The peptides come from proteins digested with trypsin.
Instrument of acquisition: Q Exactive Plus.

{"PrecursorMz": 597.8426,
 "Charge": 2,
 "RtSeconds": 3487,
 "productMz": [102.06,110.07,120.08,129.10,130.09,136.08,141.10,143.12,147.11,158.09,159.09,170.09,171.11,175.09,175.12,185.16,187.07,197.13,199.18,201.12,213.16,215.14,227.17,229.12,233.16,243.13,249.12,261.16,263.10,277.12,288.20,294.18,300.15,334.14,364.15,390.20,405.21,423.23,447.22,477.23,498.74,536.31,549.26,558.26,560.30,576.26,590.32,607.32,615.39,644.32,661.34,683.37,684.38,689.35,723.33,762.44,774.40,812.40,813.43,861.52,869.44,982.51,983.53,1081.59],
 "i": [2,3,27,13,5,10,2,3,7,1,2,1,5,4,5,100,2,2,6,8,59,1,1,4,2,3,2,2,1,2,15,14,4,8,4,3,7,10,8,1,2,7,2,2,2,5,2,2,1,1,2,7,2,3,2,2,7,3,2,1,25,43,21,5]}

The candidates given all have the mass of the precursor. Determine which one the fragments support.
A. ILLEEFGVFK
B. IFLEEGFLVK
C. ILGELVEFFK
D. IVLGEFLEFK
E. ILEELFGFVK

D (IVLGEFLEFK). b and y ions matched to peaks: 4 for A, 4 for B, 4 for C, 9 for D and 3 for E.

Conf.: high
Fragment ions:
| m/z | ion |
|---|---|
| 102.06 | immonium E |
| 120.08 | immonium F |
| 129.10 | y1-H2O |
| 130.09 | y1-NH3 |
| 143.12 | int LG-CO |
| 147.11 | y1 |
| 171.11 | int LG |
| 185.16 | a2 |
| 187.07 | int GE |
| 213.16 | b2 |
| 215.14 | int LE-CO |
| 243.13 | int LE |
| 249.12 | int EF-CO |
| 261.16 | int FL |
| 277.12 | int EF |
| 294.18 | y2 |
| 300.15 | int LGE |
| 334.14 | int GEF |
| 390.20 | int EFL |
| 405.21 | y3-H2O |
| 423.23 | y3 |
| 447.22 | int LGEF |
| 536.31 | y4 |
| 683.37 | y5 |
| 869.44 | y7 |
| 982.51 | y8 |
| 1081.59 | y9 |